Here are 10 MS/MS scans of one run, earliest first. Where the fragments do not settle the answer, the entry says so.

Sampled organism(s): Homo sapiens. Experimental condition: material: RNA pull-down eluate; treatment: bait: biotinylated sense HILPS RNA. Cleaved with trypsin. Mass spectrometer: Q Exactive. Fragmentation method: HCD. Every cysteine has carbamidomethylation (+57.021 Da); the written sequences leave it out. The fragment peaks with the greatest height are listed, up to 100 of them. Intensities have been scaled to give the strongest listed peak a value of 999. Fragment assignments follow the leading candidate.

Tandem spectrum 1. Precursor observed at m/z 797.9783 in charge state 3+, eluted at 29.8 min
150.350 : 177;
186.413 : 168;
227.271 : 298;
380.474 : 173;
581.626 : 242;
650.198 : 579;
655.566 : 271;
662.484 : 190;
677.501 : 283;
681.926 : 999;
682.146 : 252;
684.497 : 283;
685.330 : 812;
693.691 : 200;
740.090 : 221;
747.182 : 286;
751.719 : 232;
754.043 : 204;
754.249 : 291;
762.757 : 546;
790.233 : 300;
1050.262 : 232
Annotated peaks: none made
Rank 1: no confident match

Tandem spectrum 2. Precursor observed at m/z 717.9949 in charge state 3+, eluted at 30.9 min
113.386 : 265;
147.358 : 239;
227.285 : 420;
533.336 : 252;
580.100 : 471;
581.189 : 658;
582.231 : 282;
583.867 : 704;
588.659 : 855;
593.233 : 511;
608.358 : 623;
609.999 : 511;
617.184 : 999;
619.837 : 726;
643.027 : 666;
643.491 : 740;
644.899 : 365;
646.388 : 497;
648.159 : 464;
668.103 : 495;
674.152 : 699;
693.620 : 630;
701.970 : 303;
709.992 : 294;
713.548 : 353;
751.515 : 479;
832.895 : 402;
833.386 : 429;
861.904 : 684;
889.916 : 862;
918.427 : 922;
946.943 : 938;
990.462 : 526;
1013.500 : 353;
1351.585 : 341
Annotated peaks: none made
Rank 1: no confident match

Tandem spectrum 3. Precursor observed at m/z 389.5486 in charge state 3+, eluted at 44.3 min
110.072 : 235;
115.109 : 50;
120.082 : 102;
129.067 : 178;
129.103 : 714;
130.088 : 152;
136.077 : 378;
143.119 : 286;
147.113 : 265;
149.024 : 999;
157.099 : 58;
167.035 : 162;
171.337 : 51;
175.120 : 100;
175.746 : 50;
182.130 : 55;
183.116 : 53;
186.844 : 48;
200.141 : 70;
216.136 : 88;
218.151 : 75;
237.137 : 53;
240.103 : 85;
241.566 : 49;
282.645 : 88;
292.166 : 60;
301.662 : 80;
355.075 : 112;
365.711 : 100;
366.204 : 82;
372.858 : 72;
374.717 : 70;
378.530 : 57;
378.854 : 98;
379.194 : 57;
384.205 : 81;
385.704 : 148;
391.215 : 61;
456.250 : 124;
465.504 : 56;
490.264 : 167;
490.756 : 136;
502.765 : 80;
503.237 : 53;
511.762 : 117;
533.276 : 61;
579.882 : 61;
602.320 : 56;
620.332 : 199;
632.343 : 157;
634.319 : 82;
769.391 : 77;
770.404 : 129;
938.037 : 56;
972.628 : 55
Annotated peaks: none made
Rank 1: no confident match

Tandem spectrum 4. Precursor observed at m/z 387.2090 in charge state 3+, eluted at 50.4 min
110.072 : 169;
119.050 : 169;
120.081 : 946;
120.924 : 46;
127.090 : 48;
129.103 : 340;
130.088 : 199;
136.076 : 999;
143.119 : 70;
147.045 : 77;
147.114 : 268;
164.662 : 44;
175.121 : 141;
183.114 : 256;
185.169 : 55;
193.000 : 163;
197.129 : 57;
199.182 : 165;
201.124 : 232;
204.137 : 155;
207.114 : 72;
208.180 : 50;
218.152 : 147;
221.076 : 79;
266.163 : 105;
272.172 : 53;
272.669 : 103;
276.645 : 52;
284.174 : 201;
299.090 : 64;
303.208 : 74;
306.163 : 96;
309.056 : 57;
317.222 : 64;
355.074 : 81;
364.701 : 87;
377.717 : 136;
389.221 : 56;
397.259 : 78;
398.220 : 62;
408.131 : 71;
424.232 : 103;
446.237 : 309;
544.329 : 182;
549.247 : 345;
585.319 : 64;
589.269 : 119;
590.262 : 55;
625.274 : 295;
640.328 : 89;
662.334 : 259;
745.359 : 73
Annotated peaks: none made
Rank 1: unknown

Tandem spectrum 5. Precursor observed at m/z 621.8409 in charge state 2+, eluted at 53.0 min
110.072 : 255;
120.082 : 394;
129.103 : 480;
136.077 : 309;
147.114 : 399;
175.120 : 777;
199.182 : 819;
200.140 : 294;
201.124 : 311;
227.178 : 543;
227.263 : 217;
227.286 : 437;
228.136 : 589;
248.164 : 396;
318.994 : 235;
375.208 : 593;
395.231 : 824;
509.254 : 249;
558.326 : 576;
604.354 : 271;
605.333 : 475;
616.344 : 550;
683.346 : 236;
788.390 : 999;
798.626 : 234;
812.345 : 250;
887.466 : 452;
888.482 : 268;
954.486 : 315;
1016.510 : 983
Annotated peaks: 788.39 is y7+, 1016.51 is y9+, 199.18 is a2+, 175.12 is y1+, 616.34 is y5+, 227.18 is b2+, 887.47 is y8+
Rank 1: IIEVGDTPKDR, highly likely, 95%
Intensity explained: 37%

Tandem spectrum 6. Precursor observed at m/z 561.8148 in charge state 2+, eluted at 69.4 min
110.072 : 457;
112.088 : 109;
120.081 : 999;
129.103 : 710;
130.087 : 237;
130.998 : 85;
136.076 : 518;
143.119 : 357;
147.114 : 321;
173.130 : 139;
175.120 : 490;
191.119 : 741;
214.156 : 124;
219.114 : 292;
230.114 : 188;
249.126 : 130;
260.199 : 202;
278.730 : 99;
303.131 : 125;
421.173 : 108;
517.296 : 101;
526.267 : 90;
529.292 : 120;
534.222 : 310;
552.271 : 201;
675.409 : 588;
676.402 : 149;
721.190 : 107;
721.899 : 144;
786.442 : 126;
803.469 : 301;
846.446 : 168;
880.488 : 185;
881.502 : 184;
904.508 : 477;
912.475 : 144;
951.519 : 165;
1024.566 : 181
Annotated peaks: 120.08 is immonium F, 191.12 is a2+, 129.10 is y1-H2O+, 675.41 is y6+, 147.11 is y1+, 803.47 is y7+, 219.11 is b2+, 130.09 is y1-NH3+, 260.20 is y2+, 230.11 is int TQ, 249.13 is int FT, 786.44 is y7-NH3+, 303.13 is int STN, 517.30 is y9-H2O++
Rank 1: AFTQSTNLIK, highly likely, 95%
Intensity explained: 50%

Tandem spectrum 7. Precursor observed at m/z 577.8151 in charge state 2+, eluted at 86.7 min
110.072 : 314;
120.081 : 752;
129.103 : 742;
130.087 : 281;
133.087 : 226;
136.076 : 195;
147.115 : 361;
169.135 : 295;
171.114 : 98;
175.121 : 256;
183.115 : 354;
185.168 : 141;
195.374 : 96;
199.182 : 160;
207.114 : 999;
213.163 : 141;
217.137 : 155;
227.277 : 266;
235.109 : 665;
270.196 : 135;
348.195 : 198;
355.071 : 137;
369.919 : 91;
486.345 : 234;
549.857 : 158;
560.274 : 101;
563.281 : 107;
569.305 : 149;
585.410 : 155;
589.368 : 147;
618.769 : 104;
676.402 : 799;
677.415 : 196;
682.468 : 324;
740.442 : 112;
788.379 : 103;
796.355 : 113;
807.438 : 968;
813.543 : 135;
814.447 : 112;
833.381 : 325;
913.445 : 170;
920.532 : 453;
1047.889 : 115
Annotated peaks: 207.11 is a2+, 807.44 is y7+, 676.40 is y6+, 120.08 is immonium F, 235.11 is b2+, 920.53 is y8+, 175.12 is y1+, 348.20 is b3+, 569.31 is precursor-NH3++, 589.37 is y5+, 270.20 is y2-H2O+
Rank 1: SFIMSSTLIR, more likely than not, 80%

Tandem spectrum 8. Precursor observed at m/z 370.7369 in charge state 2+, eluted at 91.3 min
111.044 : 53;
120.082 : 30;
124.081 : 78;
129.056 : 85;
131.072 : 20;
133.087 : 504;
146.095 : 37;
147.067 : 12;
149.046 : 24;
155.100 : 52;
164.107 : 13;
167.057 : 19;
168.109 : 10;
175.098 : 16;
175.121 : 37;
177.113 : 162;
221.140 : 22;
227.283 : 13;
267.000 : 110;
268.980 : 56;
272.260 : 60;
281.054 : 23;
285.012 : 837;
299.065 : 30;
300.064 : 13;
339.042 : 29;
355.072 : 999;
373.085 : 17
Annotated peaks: none made
Rank 1: unassigned

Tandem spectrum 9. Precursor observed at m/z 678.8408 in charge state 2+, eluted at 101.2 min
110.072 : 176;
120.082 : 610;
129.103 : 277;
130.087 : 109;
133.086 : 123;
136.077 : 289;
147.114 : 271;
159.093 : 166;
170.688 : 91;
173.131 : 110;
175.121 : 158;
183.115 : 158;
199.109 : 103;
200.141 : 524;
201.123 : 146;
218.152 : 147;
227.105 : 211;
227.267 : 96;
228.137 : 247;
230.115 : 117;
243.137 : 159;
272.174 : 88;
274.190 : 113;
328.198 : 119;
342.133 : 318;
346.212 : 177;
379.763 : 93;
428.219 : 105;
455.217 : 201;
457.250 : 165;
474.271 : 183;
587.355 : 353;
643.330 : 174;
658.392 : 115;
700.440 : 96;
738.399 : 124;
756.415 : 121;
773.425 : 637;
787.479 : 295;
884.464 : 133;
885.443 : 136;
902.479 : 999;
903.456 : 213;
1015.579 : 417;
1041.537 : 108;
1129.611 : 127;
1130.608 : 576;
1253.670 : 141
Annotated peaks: none made
Rank 1: unknown
A peptide near this m/z would explain some peaks: NLDLDSIIAEVR, 2+, precursor 679.37. Ions: 175.12 is y1+, 274.19 is y2+, 474.27 is y4+, 587.36 is y5+, 700.44 is y6+, 1015.58 is y9+, 1130.61 is y10+

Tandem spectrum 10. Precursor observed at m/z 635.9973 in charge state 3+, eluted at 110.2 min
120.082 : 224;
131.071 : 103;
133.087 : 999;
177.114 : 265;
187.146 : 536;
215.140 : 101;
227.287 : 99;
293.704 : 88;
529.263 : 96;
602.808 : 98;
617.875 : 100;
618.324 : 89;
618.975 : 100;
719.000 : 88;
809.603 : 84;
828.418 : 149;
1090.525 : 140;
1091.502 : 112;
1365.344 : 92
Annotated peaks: 187.15 is a2+, 120.08 is immonium F, 828.42 is y6+, 1090.53 is y8+, 215.14 is b2+, 529.26 is y4+
Rank 1: TLQAAAFLDFLWHNMK, highly likely, 90%
Intensity explained: 35%